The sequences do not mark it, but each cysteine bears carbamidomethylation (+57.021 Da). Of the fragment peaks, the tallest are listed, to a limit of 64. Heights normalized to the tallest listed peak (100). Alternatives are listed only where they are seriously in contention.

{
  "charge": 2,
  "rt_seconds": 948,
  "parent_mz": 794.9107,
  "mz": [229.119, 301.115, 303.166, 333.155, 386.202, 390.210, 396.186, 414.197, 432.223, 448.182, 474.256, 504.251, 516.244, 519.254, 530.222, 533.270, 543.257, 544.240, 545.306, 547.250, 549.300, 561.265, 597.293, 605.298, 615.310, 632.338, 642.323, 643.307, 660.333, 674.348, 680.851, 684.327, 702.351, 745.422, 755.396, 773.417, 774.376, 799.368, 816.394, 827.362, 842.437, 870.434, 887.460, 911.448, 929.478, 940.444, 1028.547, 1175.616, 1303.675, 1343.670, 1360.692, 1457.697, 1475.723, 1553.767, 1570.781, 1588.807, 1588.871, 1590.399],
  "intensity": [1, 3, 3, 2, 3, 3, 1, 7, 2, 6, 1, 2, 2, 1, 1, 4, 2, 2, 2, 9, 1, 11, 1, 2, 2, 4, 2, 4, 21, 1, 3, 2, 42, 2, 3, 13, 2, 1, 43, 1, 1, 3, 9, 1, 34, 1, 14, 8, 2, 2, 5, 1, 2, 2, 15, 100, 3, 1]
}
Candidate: IDGQFVINPTNSQR (strong)
Mods: none
Molecular formula: C68H109N21O23
Calculated monoisotopic mass: 1587.8005 Da
Matched intensity: 86%
Cleavages seen: 11 of 13
Protein's organism: Akkermansia muciniphila
Fragment ions: [(1588.807, "precursor+"), (816.394, "y7+"), (702.351, "y6+"), (929.478, "y8+"), (660.333, "b6+"), (1028.547, "y9+"), (773.417, "b7+"), (561.265, "b5+"), (887.460, "b8+"), (1175.616, "y10+"), (414.197, "b4+"), (448.182, "internal DGQF"), (1360.692, "y12+"), (632.338, "a6+"), (643.307, "b6-NH3+"), (533.270, "a5+"), (301.115, "internal DGQ"), (870.434, "b8-NH3+"), (390.210, "y3+"), (386.202, "a4+"), (680.851, "y12++"), (432.223, "internal GQFV"), (642.323, "b6-H2O+"), (504.251, "y4+"), (745.422, "a7+"), (1303.675, "y11+"), (605.298, "y5+"), (1475.723, "y13+"), (543.257, "b5-H2O+"), (544.240, "b5-NH3+"), (333.155, "internal GQF"), (1343.670, "y12-NH3+"), (229.119, "b2+"), (799.368, "y7-NH3+"), (396.186, "b4-H2O+")]

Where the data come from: Species: Akkermansia muciniphila ATCC BAA-835. Experimental condition: strain: ATCC BAA-835; treatment: monoculture; medium: BHI base medium; material: cell pellet; time: 24 h. Digestion enzyme: trypsin. Spectrometer: timsTOF Pro.